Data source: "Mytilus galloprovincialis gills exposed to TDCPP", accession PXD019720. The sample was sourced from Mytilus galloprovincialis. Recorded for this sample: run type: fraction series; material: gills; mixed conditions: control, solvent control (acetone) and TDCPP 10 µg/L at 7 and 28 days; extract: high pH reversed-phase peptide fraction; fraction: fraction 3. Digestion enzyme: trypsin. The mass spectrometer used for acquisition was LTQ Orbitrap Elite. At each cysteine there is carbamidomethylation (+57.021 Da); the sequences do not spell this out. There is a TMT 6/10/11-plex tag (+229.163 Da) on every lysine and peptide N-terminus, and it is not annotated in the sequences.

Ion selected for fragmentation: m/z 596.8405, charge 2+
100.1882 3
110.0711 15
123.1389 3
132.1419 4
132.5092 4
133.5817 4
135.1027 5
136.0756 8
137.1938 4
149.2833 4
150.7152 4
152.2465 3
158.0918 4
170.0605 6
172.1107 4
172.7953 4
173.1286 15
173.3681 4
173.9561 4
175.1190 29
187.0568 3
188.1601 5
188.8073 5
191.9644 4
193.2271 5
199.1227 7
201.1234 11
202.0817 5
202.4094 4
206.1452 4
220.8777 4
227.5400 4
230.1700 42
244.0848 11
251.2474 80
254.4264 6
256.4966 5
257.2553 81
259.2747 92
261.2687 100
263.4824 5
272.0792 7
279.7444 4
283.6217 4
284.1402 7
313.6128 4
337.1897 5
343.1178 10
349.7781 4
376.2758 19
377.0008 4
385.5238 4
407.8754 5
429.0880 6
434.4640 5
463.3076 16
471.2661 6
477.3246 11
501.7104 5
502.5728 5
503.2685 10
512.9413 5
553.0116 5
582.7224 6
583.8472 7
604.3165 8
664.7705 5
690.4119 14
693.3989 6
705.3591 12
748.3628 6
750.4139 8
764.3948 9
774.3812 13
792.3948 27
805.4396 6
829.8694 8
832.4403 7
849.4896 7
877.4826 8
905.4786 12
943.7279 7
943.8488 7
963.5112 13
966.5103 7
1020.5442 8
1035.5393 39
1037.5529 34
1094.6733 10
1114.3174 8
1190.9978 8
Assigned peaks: 158.0918 = y1-NH3 | 175.1190 = y1 | 230.1700 = whole tag | 503.2685 = b3 | 604.3165 = b4 | 690.4119 = y6 | 705.3591 = b5 | 764.3948 = a6 | 774.3812 = b6-H2O | 792.3948 = b6 | 805.4396 = y7 | 877.4826 = a7 | 905.4786 = b7
Best hit: SADTTSILR, highly likely
Mods: only the fixed ones; Calculated monoisotopic mass: 1191.6662 Da; Mass error: +0.2 ppm; Bonds covered: 7 of 8; From protein: Phospholipase B-like (MGAL_10B003216, A0A8B6FWM5); Protein positions: 31-39; Neutral mass: 1191.666 Da; Order not shown by the fragments: S1-A2